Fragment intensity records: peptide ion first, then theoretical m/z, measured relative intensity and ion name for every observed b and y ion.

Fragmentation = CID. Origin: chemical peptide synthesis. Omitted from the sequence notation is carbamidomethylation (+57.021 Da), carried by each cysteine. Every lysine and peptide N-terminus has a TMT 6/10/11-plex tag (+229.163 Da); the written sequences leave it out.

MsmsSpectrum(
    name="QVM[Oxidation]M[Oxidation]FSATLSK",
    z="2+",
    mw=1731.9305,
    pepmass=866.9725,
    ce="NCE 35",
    masses=np.array([358.229,376.276,457.297,463.308,677.440,835.509]),
    heights=np.array([1,1,1,1,1,100]),
    ann=["b1+","y1+","b2+","y2+","y4+","y6+"]
)

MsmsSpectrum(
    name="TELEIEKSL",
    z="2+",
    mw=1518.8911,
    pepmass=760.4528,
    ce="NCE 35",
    masses=np.array([331.218,460.260,474.284,530.826,573.345,576.392,595.348,651.389,694.906,702.387,705.434,815.471,818.518,944.514,947.561,1060.645,1189.688]),
    heights=np.array([11,45,1,7,27,60,3,100,74,65,49,29,53,48,31,46,22]),
    ann=["b1+","b2+","y6++","y7++","b3+","y3+","y8++","b7++","b8++","b4+","y4+","b5+","y5+","b6+","y6+","y7+","y8+"]
)

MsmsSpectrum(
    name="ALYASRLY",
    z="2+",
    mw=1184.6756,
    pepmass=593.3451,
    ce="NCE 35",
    masses=np.array([182.081,295.165,301.207,386.703,414.291,446.266,451.266,502.808,538.298,577.355,609.336,648.392,735.424,772.399,885.483]),
    heights=np.array([3,6,34,8,32,100,4,41,13,37,16,43,20,36,37]),
    ann=["y1+","y2+","b1+","y6++","b2+","b6++","y3+","b7++","y4+","b3+","y5+","b4+","b5+","y6+","y7+"]
)